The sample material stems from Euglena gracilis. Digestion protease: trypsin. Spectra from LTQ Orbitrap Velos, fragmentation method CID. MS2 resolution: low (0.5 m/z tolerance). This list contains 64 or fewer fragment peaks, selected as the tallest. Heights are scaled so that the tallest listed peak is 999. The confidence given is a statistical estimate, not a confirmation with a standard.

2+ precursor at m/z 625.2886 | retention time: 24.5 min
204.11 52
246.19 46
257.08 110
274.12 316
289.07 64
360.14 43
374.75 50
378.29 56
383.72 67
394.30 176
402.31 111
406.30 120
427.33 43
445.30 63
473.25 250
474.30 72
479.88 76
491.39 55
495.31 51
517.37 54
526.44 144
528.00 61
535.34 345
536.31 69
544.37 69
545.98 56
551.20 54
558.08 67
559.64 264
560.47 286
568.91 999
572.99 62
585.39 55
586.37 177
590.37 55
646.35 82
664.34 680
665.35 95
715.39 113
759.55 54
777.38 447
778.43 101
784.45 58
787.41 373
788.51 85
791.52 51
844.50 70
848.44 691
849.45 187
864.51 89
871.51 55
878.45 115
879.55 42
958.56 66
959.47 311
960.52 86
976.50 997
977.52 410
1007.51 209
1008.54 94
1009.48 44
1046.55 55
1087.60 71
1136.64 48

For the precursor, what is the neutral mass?
With 1.00728 as the proton mass, (m/z − 1.00728) × 2 = 1248.563 Da.

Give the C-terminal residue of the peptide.
Lysine [K].

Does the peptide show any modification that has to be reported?
Yes, it has carbamidomethylation on C2.

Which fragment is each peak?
{"568.91": "y10 2+", "976.50": "y9", "848.44": "y8", "664.34": "y6", "777.38": "y7", "977.52": "y9 isotope", "535.34": "y5", "274.12": "b2", "959.47": "y9-NH3", "473.25": "b4", "849.45": "y8 isotope", "586.37": "b5", "406.30": "y4", "715.39": "b6", "402.31": "b3", "778.43": "y7 isotope", "665.35": "y6 isotope", "960.52": "y9-NH3 isotope", "646.35": "y6-H2O", "474.30": "b4 isotope", "844.50": "b7", "536.31": "y5 isotope", "958.56": "y9-H2O", "445.30": "a4", "1046.55": "b9", "517.37": "y5-H2O", "204.11": "y2", "1136.64": "y10", "246.19": "a2"}

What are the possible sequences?
IC[Carbamidomethyl]QAIEESDGK
Estimated confidence: 0.99

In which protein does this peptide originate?
coproporphyrinogen oxidase (A0A1L3A3V4), residues 103 to 113.

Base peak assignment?
m/z 568.91 is labelled y10 2+, which refers to the last 10 residues (CQAIEESDGK), charge 2+.

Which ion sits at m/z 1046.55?
m/z 1046.55 = b9; the first 9 residues (ICQAIEESD), charge 1+.

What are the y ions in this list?
y2, y4, y5, y6, y7, y8, y9 and y10.